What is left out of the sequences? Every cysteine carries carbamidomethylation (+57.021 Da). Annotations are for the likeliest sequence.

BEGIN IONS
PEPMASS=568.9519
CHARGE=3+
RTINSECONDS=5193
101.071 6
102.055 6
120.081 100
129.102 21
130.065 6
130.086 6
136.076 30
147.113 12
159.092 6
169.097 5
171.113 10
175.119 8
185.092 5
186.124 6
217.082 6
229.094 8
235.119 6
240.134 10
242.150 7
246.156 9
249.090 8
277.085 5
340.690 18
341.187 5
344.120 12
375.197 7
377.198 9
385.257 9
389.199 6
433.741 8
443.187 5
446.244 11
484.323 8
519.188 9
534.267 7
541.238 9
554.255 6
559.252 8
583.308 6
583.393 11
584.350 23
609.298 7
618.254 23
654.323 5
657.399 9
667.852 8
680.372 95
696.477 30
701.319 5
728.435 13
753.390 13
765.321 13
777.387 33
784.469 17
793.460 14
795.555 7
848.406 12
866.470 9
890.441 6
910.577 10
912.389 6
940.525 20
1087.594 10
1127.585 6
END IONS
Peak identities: 147.113 y1, 680.372 y6, 340.690 y6^2, 793.460 y7, 940.525 y8, 1087.594 y9, 277.085 b2, 519.188 b4, 618.254 b5, 765.321 b6, 912.389 b7, 129.102 y1-H2O, 130.086 y1-NH3, 554.255 b5-CH4SO, 249.090 a2, 171.113 int(GL), 235.119 int(PH), 534.267 int(PHEGL), 101.071 Imm-Q, 102.055 Imm-E, 120.081 Imm-F
Candidates:
#1 M[+15.9949]EQNVFFLPHEGLK [firm]
Mods: oxidation on M1; Theoretical neutral mass: 1703.8341 Da; Bond coverage: 7 of 13; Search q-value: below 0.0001; Neutral mass: 1703.834 Da; Residues whose order the peaks leave open: M1-E2, Q3-N4, P9-L13
Likely interfering peptide: NNDVLVVPIR [z=2] - 175.119 y1, 229.094 b2, 344.120 b3, 385.257 y3, 443.187 b4, 484.323 y4, 583.393 y5, 696.477 y6, 910.577 y8

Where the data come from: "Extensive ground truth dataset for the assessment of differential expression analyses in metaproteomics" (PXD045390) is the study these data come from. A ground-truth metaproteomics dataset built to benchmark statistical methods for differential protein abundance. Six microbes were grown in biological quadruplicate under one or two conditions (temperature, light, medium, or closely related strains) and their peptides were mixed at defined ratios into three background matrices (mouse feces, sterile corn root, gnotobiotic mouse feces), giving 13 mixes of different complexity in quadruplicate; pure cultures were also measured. Digestion was done with trypsin. The instrument was Orbitrap Exploris 480, and the fragmentation method was HCD.